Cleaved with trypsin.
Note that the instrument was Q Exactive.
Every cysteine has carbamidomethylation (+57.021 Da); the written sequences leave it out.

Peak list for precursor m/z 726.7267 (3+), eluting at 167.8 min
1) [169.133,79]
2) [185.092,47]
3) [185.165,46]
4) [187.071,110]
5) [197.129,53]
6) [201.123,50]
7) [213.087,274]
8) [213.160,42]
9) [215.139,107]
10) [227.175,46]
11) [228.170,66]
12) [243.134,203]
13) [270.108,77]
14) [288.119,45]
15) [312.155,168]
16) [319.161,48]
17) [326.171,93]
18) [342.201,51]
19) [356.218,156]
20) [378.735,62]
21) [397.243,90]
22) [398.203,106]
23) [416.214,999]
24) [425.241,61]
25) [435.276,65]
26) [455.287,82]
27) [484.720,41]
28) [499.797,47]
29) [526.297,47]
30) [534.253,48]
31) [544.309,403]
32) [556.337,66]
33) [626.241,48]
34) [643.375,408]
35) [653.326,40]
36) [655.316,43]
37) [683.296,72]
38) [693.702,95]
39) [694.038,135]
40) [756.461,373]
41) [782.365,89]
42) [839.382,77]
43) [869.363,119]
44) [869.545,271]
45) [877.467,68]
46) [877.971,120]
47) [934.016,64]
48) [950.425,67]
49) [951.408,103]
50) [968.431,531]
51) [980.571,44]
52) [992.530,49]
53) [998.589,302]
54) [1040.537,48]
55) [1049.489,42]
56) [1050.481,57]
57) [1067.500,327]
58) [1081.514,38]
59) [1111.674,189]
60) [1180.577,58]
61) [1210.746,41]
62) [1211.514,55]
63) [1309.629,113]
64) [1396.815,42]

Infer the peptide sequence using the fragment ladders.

The precursor sits at m/z 726.7267 with charge 3+, so the neutral mass is 2177.158 Da.

y ladder as read from the C-terminus, with water plus a proton (19.018) as the base:
y(n) 319.161: +300.143 = a stretch that the mass alone does not identify
y(n) 416.214: +97.053 = P
y(n) 544.309: +128.095 = K
y(n) 643.375: +99.066 = V
y(n) 756.461: +113.086 = L/I
y(n) 869.545: +113.084 = L/I
y(n) 998.589: +129.044 = E
y(n) 1111.674: +113.085 = L/I
y(n) 1210.746: +99.072 = V
y(n) 1396.815: +186.069 = a gap (could be W, or A + D, or E + G, in either order)
The gap from the last y ion to the whole peptide (MH+) is 781.35, which corresponds to a stretch that the mass alone does not identify

The b series goes from the N-terminus, and its starting value is a proton (1.007):
b2 197.129: +196.122 = a gap (could be P + V, in either order)
b3 312.155: +115.026 = D
b4 425.241: +113.086 = L/I
b(n) 653.326: +228.085 = a gap (could be M + P, or N + N, in either order)
b(n) 782.365: +129.039 = E
b(n) 839.382: +57.017 = G
b(n) 968.431: +129.049 = E
b(n) 1067.500: +99.069 = V
b(n) 1180.577: +113.077 = L/I
b(n) 1309.629: +129.052 = E

From these steps alone: [196.122]DL[228.085]EGEVLELLVKP[300.143]. Each L may be isoleucine.

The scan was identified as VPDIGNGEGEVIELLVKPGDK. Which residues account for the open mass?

196.122: VP, 196.121 by calculation
228.085: GNG, 228.086 by calculation
300.143: GDK, 300.143 by calculation
Calculated mass 2177.158 Da; observed 2177.158 Da.

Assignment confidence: 90%
Runners-up: PVDIGNGEGEVIELLVKPGDK [5%]
Fragment annotation (first sequence): {"y4": 416.214, "b10": 968.431, "y6": 643.375, "y5": 544.309, "y7": 756.461, "b11": 1067.500, "y9": 998.589, "int(PD)": 213.087, "y8": 869.545, "int(IE)": 243.134, "y10": 1111.674, "b3": 312.155, "int(IEL)": 356.218, "y20^3 13C": 694.038, "y17^2 13C": 877.971, "b13": 1309.629, "int(GE)": 187.071, "int(IE-CO)": 215.139, "y4-H2O": 398.203, "b10-NH3": 951.408, "y20^3": 693.702, "int(PDI)": 326.171, "a4": 397.243, "b8": 782.365, "int(VIEL)": 455.287, "a2": 169.133, "b9": 839.382, "int(PGD)": 270.108, "y17^2": 877.467, "b10-H2O": 950.425, "int(VK)": 228.170, "y10^2": 556.337, "y8^2": 435.276, "y18^2": 934.016, "y7^2": 378.735, "b4": 425.241, "b12": 1180.577, "b11-NH3": 1050.481, "b2": 197.129, "int(EVI)": 342.201, "y3": 319.161, "int(PD-CO)": 185.092, "y9^2": 499.797, "y5-H2O": 526.297, "int(LL)": 227.175, "int(VI-CO)": 185.165, "y9-H2O": 980.571, "int(VI)": 213.160, "y13": 1396.815, "b11-H2O": 1049.489, "y11": 1210.746, "b7": 653.326}